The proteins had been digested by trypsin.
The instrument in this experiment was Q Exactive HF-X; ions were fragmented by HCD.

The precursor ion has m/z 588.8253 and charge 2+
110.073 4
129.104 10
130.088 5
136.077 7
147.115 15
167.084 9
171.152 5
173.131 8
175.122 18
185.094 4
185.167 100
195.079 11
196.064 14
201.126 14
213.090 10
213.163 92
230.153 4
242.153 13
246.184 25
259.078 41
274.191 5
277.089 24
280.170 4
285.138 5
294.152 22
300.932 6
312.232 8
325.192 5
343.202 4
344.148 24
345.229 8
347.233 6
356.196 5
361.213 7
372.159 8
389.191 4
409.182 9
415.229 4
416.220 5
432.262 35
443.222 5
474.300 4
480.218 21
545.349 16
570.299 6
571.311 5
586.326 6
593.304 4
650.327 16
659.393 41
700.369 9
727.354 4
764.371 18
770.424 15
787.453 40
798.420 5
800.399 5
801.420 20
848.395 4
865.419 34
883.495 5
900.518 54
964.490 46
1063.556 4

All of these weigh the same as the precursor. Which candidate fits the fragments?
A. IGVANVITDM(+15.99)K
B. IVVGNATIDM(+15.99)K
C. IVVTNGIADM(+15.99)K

It's C: IVVTNGIADM(+15.99)K. Matched b and y ions per candidate: 5 for A, 9 for B and 13 for C.

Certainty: 99%
Peak identities: 185.17 -> a2; 213.16 -> b2; 964.49 -> y9; 865.42 -> y8; 294.15 -> y2; 480.22 -> y4; 801.42 -> y8-64; 764.37 -> y7; 650.33 -> y6; 147.12 -> y1; 201.13 -> int. VT; 242.15 -> int. GIA; 129.10 -> y1-18; 409.18 -> y3; 700.37 -> y7-64; 173.13 -> int. VT-28; 312.23 -> b3; 586.33 -> y6-64; 416.22 -> y4-64; 883.50 -> b9; 130.09 -> y1-17; 356.20 -> int. NGIA; 848.40 -> y8-17; 1063.56 -> y10; 593.30 -> y5; 230.15 -> y2-64